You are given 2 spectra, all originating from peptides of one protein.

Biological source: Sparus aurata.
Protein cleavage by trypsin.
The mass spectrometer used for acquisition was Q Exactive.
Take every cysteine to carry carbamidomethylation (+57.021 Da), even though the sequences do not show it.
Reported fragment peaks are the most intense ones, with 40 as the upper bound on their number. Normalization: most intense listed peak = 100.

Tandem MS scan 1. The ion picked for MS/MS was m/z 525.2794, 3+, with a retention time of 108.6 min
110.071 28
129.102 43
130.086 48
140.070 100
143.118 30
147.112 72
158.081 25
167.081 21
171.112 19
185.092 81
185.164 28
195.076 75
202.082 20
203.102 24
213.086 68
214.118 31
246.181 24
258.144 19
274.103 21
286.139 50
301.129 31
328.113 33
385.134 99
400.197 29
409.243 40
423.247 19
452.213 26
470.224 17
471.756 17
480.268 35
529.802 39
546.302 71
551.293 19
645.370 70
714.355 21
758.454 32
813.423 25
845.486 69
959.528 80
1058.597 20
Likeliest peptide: ETDGLVNSLVHYVK
P(correct): 0.99
What each peak is:
110.07: imm. H
129.10: y(1)-H2O
130.09: y(1)-NH3
143.12: internal GL-CO
147.11: y(1)
171.11: internal GL
202.08: internal NS
203.10: a(2)
213.09: b(2)-H2O
214.12: internal VN
246.18: y(2)
274.10: internal TDG
286.14: internal DGL
301.13: internal HY
328.11: b(3)-H2O
385.13: b(4)-H2O
400.20: internal VHY
409.24: y(3)
423.25: y(7) 2+
471.76: y(8)-NH3 2+
480.27: y(8) 2+
529.80: y(9) 2+
546.30: y(4)
645.37: y(5)
714.36: b(13) 2+
758.45: y(6)
845.49: y(7)
959.53: y(8)
1058.60: y(9)

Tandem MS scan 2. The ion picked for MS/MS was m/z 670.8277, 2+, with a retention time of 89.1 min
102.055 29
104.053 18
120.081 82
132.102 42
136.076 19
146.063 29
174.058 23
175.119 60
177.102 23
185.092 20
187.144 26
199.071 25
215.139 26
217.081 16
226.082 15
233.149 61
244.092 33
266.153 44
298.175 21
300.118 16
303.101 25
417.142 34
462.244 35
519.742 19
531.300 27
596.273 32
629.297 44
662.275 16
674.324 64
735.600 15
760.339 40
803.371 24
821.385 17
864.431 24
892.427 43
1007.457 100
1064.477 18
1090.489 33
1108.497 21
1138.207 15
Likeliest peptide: GFTRPDFADTTI
P(correct): 0.99
What each peak is:
120.08: imm. F
132.10: y(1)
177.10: a(2)
199.07: internal DT-H2O
215.14: y(2)-H2O
217.08: internal DT
233.15: y(2)
462.24: b(4)
596.27: b(11)-H2O 2+
674.32: b(6)
821.39: b(7)
864.43: a(8)
892.43: b(8)
1007.46: b(9)
1090.49: b(10)-H2O
1108.50: b(10)

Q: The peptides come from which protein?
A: Plakophilin 3a (PKP3, A0A671U3G5).

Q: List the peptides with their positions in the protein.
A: ETDGLVNSLVHYVK (550-563), GFTRPDFADTTI (838-849).

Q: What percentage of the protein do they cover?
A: The sequence coverage is 26 of 849 residues, equal to 3%.